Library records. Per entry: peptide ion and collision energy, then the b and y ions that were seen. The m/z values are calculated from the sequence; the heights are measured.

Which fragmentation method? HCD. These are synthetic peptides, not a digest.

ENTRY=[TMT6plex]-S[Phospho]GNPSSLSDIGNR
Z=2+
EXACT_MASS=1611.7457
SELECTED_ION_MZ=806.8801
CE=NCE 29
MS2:
175.119	180 y1+
289.162	30 y2+
346.183	110 y3+
397.169	180 b1+
454.190	20 b2+
459.267	999 y4+
568.233	340 b3+
574.294	50 y5+
661.326	70 y6+
861.442	50 y8+
948.474	30 y9+
1045.527	280 y10+
1154.493	110 b9+
1159.570	30 y11+
1216.592	110 y12+
1267.577	30 b10+

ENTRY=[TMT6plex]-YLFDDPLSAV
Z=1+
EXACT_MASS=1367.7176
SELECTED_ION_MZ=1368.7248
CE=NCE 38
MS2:
393.234	999 b1+
486.292	20 y5+
506.318	539 b2+
653.386	170 b3+
768.413	470 b4+
883.440	739 b5+
980.493	50 b6+
1093.577	30 b7+
1180.609	20 b8+

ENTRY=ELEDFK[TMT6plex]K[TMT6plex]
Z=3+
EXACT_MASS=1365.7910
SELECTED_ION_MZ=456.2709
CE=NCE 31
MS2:
243.134	70 b2+
367.270	629 y2++
376.276	559 y1+
440.805	659 y3++
498.318	859 y4++
562.839	999 y5++
619.381	60 y6++

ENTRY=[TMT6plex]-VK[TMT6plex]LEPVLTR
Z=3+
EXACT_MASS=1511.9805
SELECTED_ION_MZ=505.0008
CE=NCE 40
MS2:
175.119	669 y1+
276.167	80 y2+
329.239	140 b1+
343.752	270 b2++
389.251	80 y3+
400.294	240 b3++
464.815	999 b4++
488.319	40 y4+
513.342	549 b5++
562.876	490 b6++
585.372	669 y5+
592.882	180 y8++
619.418	100 b7++
669.942	120 b8++
686.497	30 b2+
714.414	90 y6+
827.499	130 y7+
928.623	70 b4+

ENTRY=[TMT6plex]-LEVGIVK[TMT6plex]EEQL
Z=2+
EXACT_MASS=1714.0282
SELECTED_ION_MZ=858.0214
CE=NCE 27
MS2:
260.160	50 y2+
343.254	370 b1+
472.297	519 b2+
571.365	420 b3+
599.402	240 b7++
628.387	130 b4+
663.924	340 b8++
728.445	799 b9++
741.471	240 b5+
792.474	999 b10++
840.539	140 b6+
875.504	200 y5+
974.572	210 y6+
1087.656	40 y7+
1144.677	290 y8+
1243.746	210 y9+
1372.788	180 y10+

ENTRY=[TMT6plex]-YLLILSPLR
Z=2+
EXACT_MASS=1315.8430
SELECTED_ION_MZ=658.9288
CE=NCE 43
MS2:
175.119	669 y1+
385.256	200 y3+
393.234	629 b1+
472.288	150 y4+
506.318	659 b2+
585.372	120 y5+
619.402	999 b3+
698.456	100 y6+
732.486	639 b4+
811.540	250 y7+
845.570	180 b5+
924.624	210 y8+
932.602	120 b6+

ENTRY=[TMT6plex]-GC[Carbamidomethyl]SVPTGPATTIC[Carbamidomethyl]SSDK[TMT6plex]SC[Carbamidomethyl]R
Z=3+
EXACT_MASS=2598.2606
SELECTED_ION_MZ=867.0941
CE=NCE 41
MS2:
175.119	310 y1+
287.192	100 b1+
390.223	280 y4++
422.182	70 y3+
447.222	230 b2+
534.254	809 b3+
614.784	50 y8++
633.323	999 b4+
721.850	60 y10++
779.440	290 y4+
831.423	150 b6+
884.930	60 y14++
888.445	300 b7+
981.498	60 y6+
983.980	70 y16++
1068.531	100 y7+
1228.561	210 y8+
1341.645	50 y9+
1442.693	60 y10+
1543.741	50 y11+

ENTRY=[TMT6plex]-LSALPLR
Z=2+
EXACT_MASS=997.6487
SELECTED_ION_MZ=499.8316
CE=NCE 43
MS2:
175.119	959 y1+
288.203	30 y2+
343.254	190 b1+
385.256	210 y3+
430.286	360 b2+
498.340	60 y4+
501.323	999 b3+
569.377	50 y5+
614.407	739 b4+
656.409	180 y6+
711.460	30 b5+

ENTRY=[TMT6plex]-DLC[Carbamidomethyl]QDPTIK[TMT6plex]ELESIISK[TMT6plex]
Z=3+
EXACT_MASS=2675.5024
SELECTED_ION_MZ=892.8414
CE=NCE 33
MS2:
345.197	143 b1+
376.276	71 y1+
463.308	143 y2+
576.392	143 y3+
765.424	71 b9++
776.508	143 y5+
829.945	143 b10++
861.397	714 b5+
886.487	143 b11++
905.551	71 y6+
908.563	999 y12++
951.008	143 b12++

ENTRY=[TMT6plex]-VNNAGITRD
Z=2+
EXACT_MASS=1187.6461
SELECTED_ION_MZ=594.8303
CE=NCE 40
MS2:
134.045	65 y1+
290.146	109 y2+
329.239	261 b1+
391.194	65 y3+
443.282	174 b2+
528.312	152 b8++
557.324	369 b3+
561.299	65 y5+
628.362	130 b4+
632.336	130 y6+
685.383	999 b5+
746.379	109 y7+
798.467	282 b6+
860.422	282 y8+

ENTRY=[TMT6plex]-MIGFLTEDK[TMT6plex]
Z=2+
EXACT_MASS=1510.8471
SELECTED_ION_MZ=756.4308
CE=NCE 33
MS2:
361.211	859 b1+
376.276	999 y1+
474.295	559 b2+
491.303	250 y2+
531.316	300 b3+
620.345	190 y3+
678.385	410 b4+
721.393	430 y4+
791.469	290 b5+
834.477	280 y5+
892.516	120 b6+
981.545	140 y6+
1021.559	130 b7+
1038.567	629 y7+
1136.586	519 b8+
1151.651	430 y8+

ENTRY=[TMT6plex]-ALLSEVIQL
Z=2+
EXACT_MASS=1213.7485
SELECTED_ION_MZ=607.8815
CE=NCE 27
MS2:
132.102	60 y1+
260.160	360 y2+
373.245	90 y3+
414.291	30 b2+
527.375	180 b3+
614.407	50 b4+
743.450	849 b5+
842.518	999 b6+
955.603	569 b7+
1083.661	50 b8+

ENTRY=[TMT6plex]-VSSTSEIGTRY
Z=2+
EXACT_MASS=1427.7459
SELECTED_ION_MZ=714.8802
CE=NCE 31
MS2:
182.081	40 y1+
329.239	519 b1+
338.182	40 y2+
416.271	160 b2+
439.230	20 y3+
496.251	100 y4+
503.303	90 b3+
604.350	140 b4+
609.336	519 y5+
624.343	579 b10++
691.382	190 b5+
738.378	40 y6+
820.425	999 b6+
825.410	90 y7+
926.458	90 y8+
933.509	330 b7+
990.531	190 b8+
1013.490	150 y9+
1091.578	130 b9+
1100.522	769 y10+